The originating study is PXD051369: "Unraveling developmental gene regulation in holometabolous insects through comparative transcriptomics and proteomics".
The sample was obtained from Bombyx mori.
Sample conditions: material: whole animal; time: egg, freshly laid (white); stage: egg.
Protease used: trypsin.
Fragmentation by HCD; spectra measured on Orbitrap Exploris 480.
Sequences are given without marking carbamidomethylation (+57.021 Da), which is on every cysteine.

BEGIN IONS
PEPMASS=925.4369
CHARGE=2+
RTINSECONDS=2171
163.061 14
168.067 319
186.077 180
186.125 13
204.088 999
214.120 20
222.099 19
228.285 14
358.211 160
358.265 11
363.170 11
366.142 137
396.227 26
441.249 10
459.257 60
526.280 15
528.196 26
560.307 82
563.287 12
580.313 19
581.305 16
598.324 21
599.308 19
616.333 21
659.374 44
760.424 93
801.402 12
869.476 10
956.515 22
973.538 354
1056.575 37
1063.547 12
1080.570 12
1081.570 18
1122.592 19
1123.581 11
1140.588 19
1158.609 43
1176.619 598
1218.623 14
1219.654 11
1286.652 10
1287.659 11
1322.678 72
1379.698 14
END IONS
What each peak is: 358.211 y(4), 459.257 y(5), 560.307 y(6), 659.374 y(7), 760.424 y(8), 214.120 b(2), 616.333 b(6), 441.249 y(5)-18, 396.227 b(4)-18, 598.324 b(6)-18, 599.308 b(6)-17, 186.125 a(2), 168.067 HexNAc-2H2O oxonium, 186.077 HexNAc-H2O oxonium, 204.088 HexNAc oxonium, 366.142 HexHexNAc oxonium, 528.196 Hex2HexNAc oxonium, 973.538 Y0, 1176.619 Y1, 1322.678 Y1+Fuc, 1379.698 Y2
Proposed sequence: N[Glycan:HexNAc2Hex2Fuc1]VTVTTPGGK - 0.90
Modifications: an N-glycan of composition HexNAc2Hex2Fuc1 on N1; Elemental formula: C75H128N14O39; Precursor error: +7.0 ppm; Bonds covered: 5 of 9; From protein: gamma-glutamylcyclotransferase (A0A8R2LUS9); Organism: Bombyx mori; Observed mass: 1848.859 Da; Order not shown by the fragments: N1-V2, P7-K10